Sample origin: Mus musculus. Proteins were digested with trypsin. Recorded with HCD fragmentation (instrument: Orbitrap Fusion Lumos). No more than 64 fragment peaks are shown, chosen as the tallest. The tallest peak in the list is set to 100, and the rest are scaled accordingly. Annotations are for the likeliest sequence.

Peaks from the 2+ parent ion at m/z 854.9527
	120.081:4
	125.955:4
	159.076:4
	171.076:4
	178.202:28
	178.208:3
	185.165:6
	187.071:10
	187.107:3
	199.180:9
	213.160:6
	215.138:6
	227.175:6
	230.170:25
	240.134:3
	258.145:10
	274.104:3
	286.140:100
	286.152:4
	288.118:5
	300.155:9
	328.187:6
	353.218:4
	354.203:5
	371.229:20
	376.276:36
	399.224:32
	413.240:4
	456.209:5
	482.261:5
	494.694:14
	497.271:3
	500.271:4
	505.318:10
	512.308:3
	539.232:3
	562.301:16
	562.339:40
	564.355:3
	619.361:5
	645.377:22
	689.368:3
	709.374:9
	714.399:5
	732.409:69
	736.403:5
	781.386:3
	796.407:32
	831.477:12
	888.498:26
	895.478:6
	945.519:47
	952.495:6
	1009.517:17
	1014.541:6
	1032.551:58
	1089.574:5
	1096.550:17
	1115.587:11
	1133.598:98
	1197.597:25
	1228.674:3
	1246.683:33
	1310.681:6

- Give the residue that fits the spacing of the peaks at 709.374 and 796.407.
  Gap 87.033: serine (S), residue mass 87.032.

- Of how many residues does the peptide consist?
  Number of residues: 15.

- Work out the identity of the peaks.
  376.276	y(1)
505.318	y(2)
562.339	y(3)
709.374	y(4)
796.407	y(5)
895.478	y(6)
952.495	y(7)
1009.517	y(8)
1096.550	y(9)
1197.597	y(10)
1310.681	y(11)
187.071	b(2)
286.140	b(3)
399.224	b(4)
512.308	b(5)
645.377	y(4)-64
732.409	y(5)-64
831.477	y(6)-64
888.498	y(7)-64
945.519	y(8)-64
1032.551	y(9)-64
1133.598	y(10)-64
1246.683	y(11)-64
159.076	a(2)
258.145	a(3)
371.229	a(4)
328.187	int DVI
230.170	cleaved tag

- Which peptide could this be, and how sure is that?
  ADVIITSGGVSM(+15.99)GEK(+229.16)
Confidence in the match: very high

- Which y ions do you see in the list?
  y1, y2, y3, y4, y5, y6, y7, y8, y9, y10 and y11.